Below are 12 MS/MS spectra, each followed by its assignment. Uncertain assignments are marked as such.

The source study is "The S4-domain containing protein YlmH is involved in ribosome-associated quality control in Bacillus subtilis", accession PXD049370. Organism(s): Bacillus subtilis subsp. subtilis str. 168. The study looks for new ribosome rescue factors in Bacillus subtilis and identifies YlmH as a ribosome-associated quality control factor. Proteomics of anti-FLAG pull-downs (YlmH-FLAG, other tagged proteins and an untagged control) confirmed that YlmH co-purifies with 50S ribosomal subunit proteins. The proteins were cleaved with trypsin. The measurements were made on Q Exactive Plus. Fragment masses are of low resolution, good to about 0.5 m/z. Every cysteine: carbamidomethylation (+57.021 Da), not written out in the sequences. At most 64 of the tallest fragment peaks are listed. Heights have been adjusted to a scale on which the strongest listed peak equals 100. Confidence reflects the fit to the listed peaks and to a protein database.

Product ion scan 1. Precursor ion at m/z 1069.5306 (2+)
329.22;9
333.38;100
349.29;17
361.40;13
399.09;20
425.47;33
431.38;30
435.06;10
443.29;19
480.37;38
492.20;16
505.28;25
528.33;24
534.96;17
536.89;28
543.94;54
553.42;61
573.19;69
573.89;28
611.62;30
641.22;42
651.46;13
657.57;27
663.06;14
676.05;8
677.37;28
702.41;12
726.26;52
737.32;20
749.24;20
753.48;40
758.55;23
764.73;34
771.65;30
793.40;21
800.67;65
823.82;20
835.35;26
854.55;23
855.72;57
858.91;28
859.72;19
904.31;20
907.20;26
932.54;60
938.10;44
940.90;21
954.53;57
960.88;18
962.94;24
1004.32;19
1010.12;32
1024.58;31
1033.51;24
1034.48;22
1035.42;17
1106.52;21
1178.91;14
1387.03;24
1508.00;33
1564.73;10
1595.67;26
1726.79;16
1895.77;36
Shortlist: not identified

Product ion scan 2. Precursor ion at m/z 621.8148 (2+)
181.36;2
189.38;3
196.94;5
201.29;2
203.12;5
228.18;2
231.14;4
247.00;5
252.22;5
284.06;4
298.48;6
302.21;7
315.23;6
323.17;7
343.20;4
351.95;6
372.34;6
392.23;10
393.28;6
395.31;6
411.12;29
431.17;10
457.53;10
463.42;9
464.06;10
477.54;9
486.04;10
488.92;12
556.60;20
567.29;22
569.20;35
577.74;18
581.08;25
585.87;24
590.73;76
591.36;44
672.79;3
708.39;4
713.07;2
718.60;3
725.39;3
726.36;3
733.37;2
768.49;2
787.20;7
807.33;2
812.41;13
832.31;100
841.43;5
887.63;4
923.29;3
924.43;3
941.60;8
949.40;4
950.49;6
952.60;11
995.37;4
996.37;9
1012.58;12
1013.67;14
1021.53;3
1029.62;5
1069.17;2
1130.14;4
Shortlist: no reliable match

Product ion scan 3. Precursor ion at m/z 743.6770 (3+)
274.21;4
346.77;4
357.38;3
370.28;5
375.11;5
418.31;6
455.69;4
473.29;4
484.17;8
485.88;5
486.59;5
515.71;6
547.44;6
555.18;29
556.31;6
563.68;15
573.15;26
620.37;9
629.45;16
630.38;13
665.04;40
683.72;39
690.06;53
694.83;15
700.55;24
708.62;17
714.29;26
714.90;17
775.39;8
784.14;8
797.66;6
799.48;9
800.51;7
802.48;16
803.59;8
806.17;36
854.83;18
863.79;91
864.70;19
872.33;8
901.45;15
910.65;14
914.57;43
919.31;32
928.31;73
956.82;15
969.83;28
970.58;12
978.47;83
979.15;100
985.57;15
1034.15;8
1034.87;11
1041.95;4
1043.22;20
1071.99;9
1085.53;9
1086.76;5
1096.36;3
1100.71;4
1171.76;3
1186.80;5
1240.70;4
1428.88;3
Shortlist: not identified

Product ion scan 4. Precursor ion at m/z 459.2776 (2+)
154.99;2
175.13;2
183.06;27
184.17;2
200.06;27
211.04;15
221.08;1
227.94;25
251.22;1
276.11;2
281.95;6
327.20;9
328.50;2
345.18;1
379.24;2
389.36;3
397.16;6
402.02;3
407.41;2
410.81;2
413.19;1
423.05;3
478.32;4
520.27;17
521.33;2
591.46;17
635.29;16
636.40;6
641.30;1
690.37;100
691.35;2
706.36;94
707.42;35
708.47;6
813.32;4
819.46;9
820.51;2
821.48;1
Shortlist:
* NIVLSLMK (prob. 70%)
What each peak is:
154.99;2 "?"
175.13;2 "?"
183.06;27 "?"
184.17;2 "?"
200.06;27 "a2"
211.04;15 "b2-17"
221.08;1 "?"
227.94;25 "b2"
251.22;1 "?"
276.11;2 "?"
281.95;6 "?"
327.20;9 "b3"
328.50;2 "?"
345.18;1 "?"
379.24;2 "?"
389.36;3 "?"
397.16;6 "?"
402.02;3 "?"
407.41;2 "?"
410.81;2 "?"
413.19;1 "?"
423.05;3 "?"
478.32;4 "y4"
520.27;17 "?"
521.33;2 "?"
591.46;17 "y5"
635.29;16 "?"
636.40;6 "?"
641.30;1 "?"
690.37;100 "y6"
691.35;2 "y6 M+1"
706.36;94 "?"
707.42;35 "?"
708.47;6 "?"
813.32;4 "?"
819.46;9 "?"
820.51;2 "?"
821.48;1 "?"

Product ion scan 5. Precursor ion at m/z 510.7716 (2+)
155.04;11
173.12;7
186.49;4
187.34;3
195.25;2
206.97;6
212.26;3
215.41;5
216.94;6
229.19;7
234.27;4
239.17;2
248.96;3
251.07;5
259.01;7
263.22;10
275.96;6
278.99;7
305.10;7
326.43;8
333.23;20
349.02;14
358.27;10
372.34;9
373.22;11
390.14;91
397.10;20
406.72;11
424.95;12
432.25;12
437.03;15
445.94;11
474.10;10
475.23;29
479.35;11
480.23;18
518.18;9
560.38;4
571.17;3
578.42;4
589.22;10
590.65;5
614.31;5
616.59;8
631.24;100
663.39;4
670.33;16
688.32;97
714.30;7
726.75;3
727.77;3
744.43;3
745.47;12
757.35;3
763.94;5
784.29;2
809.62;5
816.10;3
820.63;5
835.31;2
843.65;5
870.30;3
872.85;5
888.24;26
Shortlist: no confident match

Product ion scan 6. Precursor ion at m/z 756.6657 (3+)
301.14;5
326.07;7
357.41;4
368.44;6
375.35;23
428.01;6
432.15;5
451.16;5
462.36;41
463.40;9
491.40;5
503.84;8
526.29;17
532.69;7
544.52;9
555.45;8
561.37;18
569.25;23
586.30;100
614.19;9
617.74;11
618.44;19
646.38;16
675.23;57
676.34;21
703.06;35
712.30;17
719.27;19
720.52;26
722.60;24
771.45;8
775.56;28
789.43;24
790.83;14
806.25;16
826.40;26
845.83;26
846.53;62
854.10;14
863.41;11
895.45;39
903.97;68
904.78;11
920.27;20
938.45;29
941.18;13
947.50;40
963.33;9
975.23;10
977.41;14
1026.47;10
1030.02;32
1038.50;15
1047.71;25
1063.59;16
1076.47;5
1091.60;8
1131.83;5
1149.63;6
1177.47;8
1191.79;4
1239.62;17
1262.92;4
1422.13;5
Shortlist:
* HYSSSRSGGGGGGGGCGGGGGVSSLR picked at isotope +1 (prob. 90%)
Calculated mass: 2265.9894 Da
What each peak is:
301.14;5 "b2"
326.07;7 "?"
357.41;4 "y3-18"
368.44;6 "?"
375.35;23 "y3"
428.01;6 "?"
432.15;5 "?"
451.16;5 "?"
462.36;41 "y4"
463.40;9 "y4 M+1"
491.40;5 "?"
503.84;8 "y11(2+)"
526.29;17 "?"
532.69;7 "?"
544.52;9 "?"
555.45;8 "?"
561.37;18 "y5"
569.25;23 "?"
586.30;100 "?"
614.19;9 "?"
617.74;11 "y15(2+)"
618.44;19 "y6"
646.38;16 "y16(2+)"
675.23;57 "y17(2+)"
676.34;21 "?"
703.06;35 "?"
712.30;17 "?"
719.27;19 "?"
720.52;26 "?"
722.60;24 "?"
771.45;8 "y9-18"
775.56;28 "y20(2+)"
789.43;24 "y9"
790.83;14 "?"
806.25;16 "?"
826.40;26 "?"
845.83;26 "?"
846.53;62 "y10"
854.10;14 "b21(2+)"
863.41;11 "?"
895.45;39 "?"
903.97;68 "?"
904.78;11 "?"
920.27;20 "?"
938.45;29 "?"
941.18;13 "?"
947.50;40 "?"
963.33;9 "?"
975.23;10 "y24-18(2+)"
977.41;14 "?"
1026.47;10 "?"
1030.02;32 "?"
1038.50;15 "?"
1047.71;25 "?"
1063.59;16 "y12"
1076.47;5 "?"
1091.60;8 "?"
1131.83;5 "?"
1149.63;6 "?"
1177.47;8 "y14"
1191.79;4 "?"
1239.62;17 "?"
1262.92;4 "?"
1422.13;5 "?"

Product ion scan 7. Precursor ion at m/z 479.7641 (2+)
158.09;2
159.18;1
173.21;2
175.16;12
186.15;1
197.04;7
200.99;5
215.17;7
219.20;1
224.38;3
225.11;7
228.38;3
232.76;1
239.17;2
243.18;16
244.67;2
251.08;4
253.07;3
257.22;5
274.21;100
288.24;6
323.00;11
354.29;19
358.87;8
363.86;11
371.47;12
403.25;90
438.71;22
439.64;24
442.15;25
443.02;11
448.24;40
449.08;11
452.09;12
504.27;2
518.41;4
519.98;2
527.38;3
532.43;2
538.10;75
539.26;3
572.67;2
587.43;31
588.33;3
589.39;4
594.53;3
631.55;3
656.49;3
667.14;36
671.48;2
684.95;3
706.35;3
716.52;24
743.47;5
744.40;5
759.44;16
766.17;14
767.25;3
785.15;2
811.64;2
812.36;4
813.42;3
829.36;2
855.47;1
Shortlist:
* EIELAEVR (prob. 85%)
Calculated mass: 957.5131 Da
What each peak is:
158.09;2 "y1-17"
159.18;1 "?"
173.21;2 "?"
175.16;12 "y1"
186.15;1 "?"
197.04;7 "?"
200.99;5 "?"
215.17;7 "a2"
219.20;1 "?"
224.38;3 "?"
225.11;7 "b2-18"
228.38;3 "?"
232.76;1 "?"
239.17;2 "?"
243.18;16 "b2"
244.67;2 "?"
251.08;4 "?"
253.07;3 "?"
257.22;5 "y2-17"
274.21;100 "y2"
288.24;6 "?"
323.00;11 "?"
354.29;19 "b3-18"
358.87;8 "y6(2+)"
363.86;11 "?"
371.47;12 "?"
403.25;90 "y3"
438.71;22 "?"
439.64;24 "?"
442.15;25 "?"
443.02;11 "?"
448.24;40 "?"
449.08;11 "?"
452.09;12 "?"
504.27;2 "?"
518.41;4 "?"
519.98;2 "?"
527.38;3 "?"
532.43;2 "?"
538.10;75 "?"
539.26;3 "?"
572.67;2 "?"
587.43;31 "y5"
588.33;3 "y5 M+1"
589.39;4 "?"
594.53;3 "?"
631.55;3 "?"
656.49;3 "?"
667.14;36 "?"
671.48;2 "?"
684.95;3 "?"
706.35;3 "?"
716.52;24 "y6"
743.47;5 "?"
744.40;5 "?"
759.44;16 "?"
766.17;14 "?"
767.25;3 "?"
785.15;2 "?"
811.64;2 "?"
812.36;4 "?"
813.42;3 "?"
829.36;2 "?"
855.47;1 "?"

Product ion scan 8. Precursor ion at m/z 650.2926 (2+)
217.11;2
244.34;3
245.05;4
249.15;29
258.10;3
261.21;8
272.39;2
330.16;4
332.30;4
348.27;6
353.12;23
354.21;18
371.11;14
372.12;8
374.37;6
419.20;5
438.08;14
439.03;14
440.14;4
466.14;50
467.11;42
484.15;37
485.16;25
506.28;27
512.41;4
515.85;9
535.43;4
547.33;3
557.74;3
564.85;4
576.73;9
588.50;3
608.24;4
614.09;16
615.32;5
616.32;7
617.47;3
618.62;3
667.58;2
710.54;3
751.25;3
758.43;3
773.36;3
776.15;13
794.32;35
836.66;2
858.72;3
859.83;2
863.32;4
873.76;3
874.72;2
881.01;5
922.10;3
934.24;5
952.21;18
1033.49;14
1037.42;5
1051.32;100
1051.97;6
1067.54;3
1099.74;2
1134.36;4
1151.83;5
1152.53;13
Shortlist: not identified

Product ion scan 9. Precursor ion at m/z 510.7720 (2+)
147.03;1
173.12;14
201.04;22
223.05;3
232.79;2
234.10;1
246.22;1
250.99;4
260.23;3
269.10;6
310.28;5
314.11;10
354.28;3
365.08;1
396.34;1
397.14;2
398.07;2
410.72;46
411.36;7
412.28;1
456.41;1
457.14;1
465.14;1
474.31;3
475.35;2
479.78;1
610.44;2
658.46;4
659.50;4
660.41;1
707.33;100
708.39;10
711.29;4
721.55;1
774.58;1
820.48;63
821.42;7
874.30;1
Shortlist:
* TVLPGQDYK (prob. 85%)
Calculated mass: 1019.5288 Da
What each peak is:
147.03;1 "?"
173.12;14 "a2"
201.04;22 "b2"
223.05;3 "?"
232.79;2 "?"
234.10;1 "?"
246.22;1 "?"
250.99;4 "?"
260.23;3 "?"
269.10;6 "?"
310.28;5 "y2"
314.11;10 "b3"
354.28;3 "y6(2+)"
365.08;1 "?"
396.34;1 "?"
397.14;2 "?"
398.07;2 "?"
410.72;46 "y7(2+)"
411.36;7 "b4"
412.28;1 "b4 M+1"
456.41;1 "?"
457.14;1 "?"
465.14;1 "?"
474.31;3 "?"
475.35;2 "?"
479.78;1 "?"
610.44;2 "?"
658.46;4 "?"
659.50;4 "?"
660.41;1 "?"
707.33;100 "y6"
708.39;10 "y6 M+1"
711.29;4 "b7"
721.55;1 "?"
774.58;1 "?"
820.48;63 "y7"
821.42;7 "y7 M+1"
874.30;1 "?"

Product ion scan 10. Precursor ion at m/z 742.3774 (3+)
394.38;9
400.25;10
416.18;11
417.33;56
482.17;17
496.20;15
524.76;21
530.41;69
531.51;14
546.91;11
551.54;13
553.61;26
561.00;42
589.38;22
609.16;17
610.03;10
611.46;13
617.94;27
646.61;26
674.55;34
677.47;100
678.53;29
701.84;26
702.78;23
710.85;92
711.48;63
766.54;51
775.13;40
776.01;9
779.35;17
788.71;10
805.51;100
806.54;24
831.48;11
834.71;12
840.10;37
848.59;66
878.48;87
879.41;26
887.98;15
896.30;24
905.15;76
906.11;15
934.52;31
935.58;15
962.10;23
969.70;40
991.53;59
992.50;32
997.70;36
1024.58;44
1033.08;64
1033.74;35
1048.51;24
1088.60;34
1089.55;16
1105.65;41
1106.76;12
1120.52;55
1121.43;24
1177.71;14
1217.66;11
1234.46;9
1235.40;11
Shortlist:
* PIMSYIEAITTAIKEEMER (prob. 25%)
What each peak is:
394.38;9 "?"
400.25;10 "?"
416.18;11 "?"
417.33;56 "?"
482.17;17 "?"
496.20;15 "?"
524.76;21 "?"
530.41;69 "?"
531.51;14 "?"
546.91;11 "?"
551.54;13 "?"
553.61;26 "?"
561.00;42 "?"
589.38;22 "?"
609.16;17 "?"
610.03;10 "?"
611.46;13 "?"
617.94;27 "?"
646.61;26 "b12(2+)"
674.55;34 "?"
677.47;100 "?"
678.53;29 "?"
701.84;26 "?"
702.78;23 "?"
710.85;92 "?"
711.48;63 "?"
766.54;51 "?"
775.13;40 "?"
776.01;9 "?"
779.35;17 "?"
788.71;10 "?"
805.51;100 "?"
806.54;24 "?"
831.48;11 "b15(2+)"
834.71;12 "?"
840.10;37 "?"
848.59;66 "?"
878.48;87 "?"
879.41;26 "?"
887.98;15 "?"
896.30;24 "b16(2+)"
905.15;76 "?"
906.11;15 "?"
934.52;31 "y7"
935.58;15 "y7 M+1"
962.10;23 "?"
969.70;40 "?"
991.53;59 "?"
992.50;32 "?"
997.70;36 "?"
1024.58;44 "?"
1033.08;64 "?"
1033.74;35 "?"
1048.51;24 "?"
1088.60;34 "?"
1089.55;16 "?"
1105.65;41 "?"
1106.76;12 "?"
1120.52;55 "?"
1121.43;24 "?"
1177.71;14 "?"
1217.66;11 "?"
1234.46;9 "?"
1235.40;11 "?"

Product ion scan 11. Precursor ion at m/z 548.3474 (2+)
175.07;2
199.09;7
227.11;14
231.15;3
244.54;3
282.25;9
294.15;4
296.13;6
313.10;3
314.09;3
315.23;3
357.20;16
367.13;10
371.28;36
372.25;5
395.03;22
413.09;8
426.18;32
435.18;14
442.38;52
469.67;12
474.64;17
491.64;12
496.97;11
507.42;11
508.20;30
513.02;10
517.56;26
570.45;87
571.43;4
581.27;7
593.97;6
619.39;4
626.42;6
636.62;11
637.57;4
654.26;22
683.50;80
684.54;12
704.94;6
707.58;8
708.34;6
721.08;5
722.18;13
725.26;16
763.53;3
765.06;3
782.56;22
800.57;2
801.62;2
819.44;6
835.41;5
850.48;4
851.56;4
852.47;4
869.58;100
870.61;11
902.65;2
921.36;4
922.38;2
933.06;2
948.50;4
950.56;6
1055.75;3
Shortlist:
* IKGLGNAVVPK (prob. 50%)
What each peak is:
175.07;2 "?"
199.09;7 "?"
227.11;14 "?"
231.15;3 "?"
244.54;3 "?"
282.25;9 "b3-17"
294.15;4 "?"
296.13;6 "?"
313.10;3 "?"
314.09;3 "?"
315.23;3 "?"
357.20;16 "?"
367.13;10 "?"
371.28;36 "?"
372.25;5 "?"
395.03;22 "?"
413.09;8 "?"
426.18;32 "?"
435.18;14 "?"
442.38;52 "y4"
469.67;12 "?"
474.64;17 "?"
491.64;12 "?"
496.97;11 "?"
507.42;11 "?"
508.20;30 "?"
513.02;10 "?"
517.56;26 "?"
570.45;87 "?"
571.43;4 "?"
581.27;7 "?"
593.97;6 "?"
619.39;4 "?"
626.42;6 "?"
636.62;11 "b7-18"
637.57;4 "?"
654.26;22 "b7"
683.50;80 "?"
684.54;12 "?"
704.94;6 "?"
707.58;8 "?"
708.34;6 "?"
721.08;5 "?"
722.18;13 "?"
725.26;16 "?"
763.53;3 "?"
765.06;3 "?"
782.56;22 "?"
800.57;2 "?"
801.62;2 "?"
819.44;6 "?"
835.41;5 "?"
850.48;4 "?"
851.56;4 "?"
852.47;4 "b9"
869.58;100 "?"
870.61;11 "?"
902.65;2 "?"
921.36;4 "?"
922.38;2 "?"
933.06;2 "?"
948.50;4 "?"
950.56;6 "?"
1055.75;3 "?"

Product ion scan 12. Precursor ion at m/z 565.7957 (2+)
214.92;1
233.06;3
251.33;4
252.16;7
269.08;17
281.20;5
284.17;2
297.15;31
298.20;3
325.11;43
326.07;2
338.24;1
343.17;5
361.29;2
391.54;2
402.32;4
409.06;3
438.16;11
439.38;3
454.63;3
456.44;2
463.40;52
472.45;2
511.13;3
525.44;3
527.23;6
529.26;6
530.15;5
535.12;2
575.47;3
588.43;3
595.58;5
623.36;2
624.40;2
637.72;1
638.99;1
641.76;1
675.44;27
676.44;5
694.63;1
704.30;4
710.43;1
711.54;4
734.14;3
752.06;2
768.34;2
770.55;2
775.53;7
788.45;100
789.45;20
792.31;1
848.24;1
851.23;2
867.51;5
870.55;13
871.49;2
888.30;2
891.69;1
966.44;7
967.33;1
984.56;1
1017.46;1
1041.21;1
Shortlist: unknown